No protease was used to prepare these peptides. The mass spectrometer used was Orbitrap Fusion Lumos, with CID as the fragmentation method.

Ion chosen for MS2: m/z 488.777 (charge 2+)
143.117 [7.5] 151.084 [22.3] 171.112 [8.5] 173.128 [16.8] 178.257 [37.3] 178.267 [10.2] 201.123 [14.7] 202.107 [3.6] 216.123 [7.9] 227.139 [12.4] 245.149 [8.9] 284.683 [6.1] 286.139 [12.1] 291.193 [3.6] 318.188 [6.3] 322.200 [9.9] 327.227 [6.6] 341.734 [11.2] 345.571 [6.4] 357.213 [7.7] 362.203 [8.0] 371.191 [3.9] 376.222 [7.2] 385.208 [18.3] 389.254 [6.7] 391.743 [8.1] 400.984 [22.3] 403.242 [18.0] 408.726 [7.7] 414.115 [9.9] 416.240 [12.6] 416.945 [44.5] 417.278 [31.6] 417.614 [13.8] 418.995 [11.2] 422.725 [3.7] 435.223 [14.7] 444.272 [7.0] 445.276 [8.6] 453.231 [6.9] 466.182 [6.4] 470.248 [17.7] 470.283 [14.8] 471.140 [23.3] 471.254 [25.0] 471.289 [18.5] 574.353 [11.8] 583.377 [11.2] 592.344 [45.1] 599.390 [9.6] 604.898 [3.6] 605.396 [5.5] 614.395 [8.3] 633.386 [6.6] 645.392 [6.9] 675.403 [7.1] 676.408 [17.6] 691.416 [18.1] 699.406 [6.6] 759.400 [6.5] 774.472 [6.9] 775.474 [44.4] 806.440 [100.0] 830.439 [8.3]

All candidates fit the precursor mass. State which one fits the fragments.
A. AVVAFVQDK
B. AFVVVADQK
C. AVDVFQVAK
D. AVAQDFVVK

AVDVFQVAK (C).

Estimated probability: 99%
Annotated peaks: 143.12 is a2 | 171.11 is b2 | 201.12 is y2-NH3 | 286.14 is b3 | 357.21 is a4 | 385.21 is b4 | 445.28 is y4 | 592.34 is y5 | 691.42 is y6 | 759.40 is b7 | 806.44 is y7 | 830.44 is b8